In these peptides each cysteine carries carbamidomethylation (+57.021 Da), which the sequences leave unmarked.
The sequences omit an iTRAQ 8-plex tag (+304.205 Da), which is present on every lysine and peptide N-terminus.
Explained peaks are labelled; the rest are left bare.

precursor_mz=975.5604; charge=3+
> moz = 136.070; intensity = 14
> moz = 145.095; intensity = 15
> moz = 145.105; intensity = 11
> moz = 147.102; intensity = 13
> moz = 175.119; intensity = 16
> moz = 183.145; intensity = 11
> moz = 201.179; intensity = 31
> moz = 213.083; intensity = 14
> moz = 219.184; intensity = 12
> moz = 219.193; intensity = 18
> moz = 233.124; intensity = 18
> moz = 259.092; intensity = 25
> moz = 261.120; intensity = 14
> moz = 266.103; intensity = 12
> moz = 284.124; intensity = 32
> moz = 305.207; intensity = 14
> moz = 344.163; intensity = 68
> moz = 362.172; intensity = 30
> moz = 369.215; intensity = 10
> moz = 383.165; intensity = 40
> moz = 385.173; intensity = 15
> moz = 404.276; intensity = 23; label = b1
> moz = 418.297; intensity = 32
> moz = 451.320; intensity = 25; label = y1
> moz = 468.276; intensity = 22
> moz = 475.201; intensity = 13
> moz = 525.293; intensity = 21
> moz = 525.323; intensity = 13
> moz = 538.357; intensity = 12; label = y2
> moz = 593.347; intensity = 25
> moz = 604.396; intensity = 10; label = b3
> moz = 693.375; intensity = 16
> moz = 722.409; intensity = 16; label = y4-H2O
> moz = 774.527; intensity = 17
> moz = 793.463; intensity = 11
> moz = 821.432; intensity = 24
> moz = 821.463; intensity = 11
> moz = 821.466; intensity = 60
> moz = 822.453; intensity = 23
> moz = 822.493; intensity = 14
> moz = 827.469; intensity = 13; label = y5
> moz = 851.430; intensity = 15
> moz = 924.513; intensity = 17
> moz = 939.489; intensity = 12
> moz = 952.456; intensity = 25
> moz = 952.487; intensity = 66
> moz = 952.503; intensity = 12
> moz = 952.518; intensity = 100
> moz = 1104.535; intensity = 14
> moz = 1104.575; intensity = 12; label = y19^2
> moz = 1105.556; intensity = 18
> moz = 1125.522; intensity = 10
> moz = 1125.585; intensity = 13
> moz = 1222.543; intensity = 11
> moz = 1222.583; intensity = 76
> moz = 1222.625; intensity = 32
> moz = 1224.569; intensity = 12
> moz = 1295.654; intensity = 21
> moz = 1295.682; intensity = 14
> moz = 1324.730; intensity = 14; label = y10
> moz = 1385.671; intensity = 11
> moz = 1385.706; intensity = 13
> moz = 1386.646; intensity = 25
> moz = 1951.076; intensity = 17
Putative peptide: VISLGIGDTTEPIPDAITSAMSK
Posterior probability: 0.90
Elemental formula: C114[13C]14H218N30[15N]2O42S | Share of listed intensity explained: 9% | Bonds covered: 7 of 22 | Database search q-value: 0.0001 | Measured neutral mass: 2923.659 Da | Stretches of unproven order: I2-S3, G5-I13, P14-T18, S19-M21

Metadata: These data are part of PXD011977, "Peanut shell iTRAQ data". Sample origin: Arachis hypogaea. Proteomic identification and quantitation of peanut shells under different treatment conditions. Samples were iTRAQ-labelled, pooled into two multiplexed sets, and each set was separated into high-pH reversed-phase fractions analysed by LC-MS/MS. Experimental condition: run type: fraction series; material: shell; extract: high-pH reversed-phase peptide fraction; itraq channels: mixed treatment conditions. The digesting enzyme was trypsin. MS instrument: TripleTOF 5600.